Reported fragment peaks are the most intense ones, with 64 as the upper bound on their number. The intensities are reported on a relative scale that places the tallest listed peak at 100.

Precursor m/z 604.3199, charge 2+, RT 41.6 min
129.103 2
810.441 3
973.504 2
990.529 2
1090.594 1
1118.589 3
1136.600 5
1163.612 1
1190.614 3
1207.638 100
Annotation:
- b6-NH3, 810.441
- b7-NH3, 973.504
- b7, 990.529
- a8, 1090.594
- b8, 1118.589
- prec, 1207.638
Candidate peptides:
  RRNTWLYQA	0.90
Intensity explained: 91%
Bond coverage: 2 of 8
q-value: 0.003
From protein: C-terminal-binding protein 2 (CTBP2, P56545)
Location: 147-155
Species: Homo sapiens
Observed mass: 1206.625 Da

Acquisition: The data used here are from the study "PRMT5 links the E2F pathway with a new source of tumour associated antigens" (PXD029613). Sample origin: Homo sapiens. The peptides under study were measured in the absence of a protease digestion step. Spectrometer: Orbitrap Fusion Lumos.